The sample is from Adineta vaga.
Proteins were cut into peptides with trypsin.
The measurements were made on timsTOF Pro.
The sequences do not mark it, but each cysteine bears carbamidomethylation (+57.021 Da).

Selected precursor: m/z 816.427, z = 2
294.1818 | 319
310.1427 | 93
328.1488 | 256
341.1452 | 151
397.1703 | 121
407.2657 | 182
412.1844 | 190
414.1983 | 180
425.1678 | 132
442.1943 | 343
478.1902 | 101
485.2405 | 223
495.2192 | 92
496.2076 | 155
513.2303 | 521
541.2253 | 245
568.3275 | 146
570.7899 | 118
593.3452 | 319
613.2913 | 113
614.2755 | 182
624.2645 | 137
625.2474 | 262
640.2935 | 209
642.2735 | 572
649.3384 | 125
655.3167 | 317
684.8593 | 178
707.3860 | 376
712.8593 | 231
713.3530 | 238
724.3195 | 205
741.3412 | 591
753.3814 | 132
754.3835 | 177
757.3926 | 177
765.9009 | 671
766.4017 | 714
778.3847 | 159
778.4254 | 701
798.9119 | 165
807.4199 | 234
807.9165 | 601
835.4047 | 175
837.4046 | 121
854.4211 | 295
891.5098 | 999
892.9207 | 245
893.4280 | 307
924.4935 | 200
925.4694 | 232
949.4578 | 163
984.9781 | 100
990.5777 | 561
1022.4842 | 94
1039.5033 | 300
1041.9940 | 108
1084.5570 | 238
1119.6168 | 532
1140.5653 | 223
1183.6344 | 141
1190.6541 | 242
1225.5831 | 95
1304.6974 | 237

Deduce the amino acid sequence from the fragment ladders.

The precursor ion (m/z 816.427, charge 2+) has a neutral mass of 1630.839 Da.

y series | from C-terminus | start H2O + H+ (19.018):
y2 294.1818: +275.1640 = a gap that could be F + K
y3 407.2657: +113.0839 = L/I
y4 593.3452: +186.0795 = W
y5 707.3860: +114.0408 = N
y6 778.4254: +71.0394 = A
y7 891.5098: +113.0844 = L/I
y8 990.5777: +99.0679 = V
y9 1119.6168: +129.0391 = E
y10 1190.6541: +71.0373 = A
y11 1304.6974: +114.0433 = N
Last y -> MH+ (whole peptide): 327.15 = a gap of unknown composition

b ladder, read from the N-terminal end, beginning with a proton (1.007):
b? 328.1488: +327.1415 = a gap of unknown composition
b? 442.1943: +114.0455 = N
b? 513.2303: +71.0360 = A
b? 642.2735: +129.0432 = E
b? 741.3412: +99.0677 = V
b? 854.4211: +113.0799 = L/I
b? 925.4694: +71.0483 = A
b? 1039.5033: +114.0339 = N
b? 1225.5831: +186.0798 = W
Gap between the last b ion and the whole peptide (MH+, less water): 388.25 = a gap of unknown composition

Partial sequence: <327.1415>NAEVLANWL<275.1640>. L stands for leucine or isoleucine, which have the same mass.

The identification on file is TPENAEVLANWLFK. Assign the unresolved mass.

TPE accounts for the 327.1415 gap (calc. 327.143).
FK accounts for the 275.1640 gap (calc. 275.163).
Its calculated mass is 1630.836 Da, and the precursor gives 1630.839.

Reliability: 0.99
Peak identities: 294.1818 (y2), 407.2657 (y3), 593.3452 (y4), 707.3860 (y5), 778.4254 (y6), 891.5098 (y7), 990.5777 (y8), 1119.6168 (y9), 1190.6541 (y10), 1304.6974 (y11), 765.9009 (y13++), 328.1488 (b3), 442.1943 (b4), 513.2303 (b5), 642.2735 (b6), 741.3412 (b7), 854.4211 (b8), 925.4694 (b9), 1039.5033 (b10), 1225.5831 (b11), 757.3926 (y13-NH3++), 310.1427 (b3-H2O), 425.1678 (b4-NH3), 495.2192 (b5-H2O), 496.2076 (b5-NH3), 624.2645 (b6-H2O), 625.2474 (b6-NH3), 724.3195 (b7-NH3), 837.4046 (b8-NH3), 1022.4842 (b10-NH3), 414.1983 (a4), 614.2755 (a6), 807.4199 (parent-H2O++), 807.9165 (parent-NH3++), 341.1452 (PEN internal), 412.1844 (PENA internal), 541.2253 (PENAE internal), 640.2935 (PENAEV internal), 766.4017 (y13++ isotope)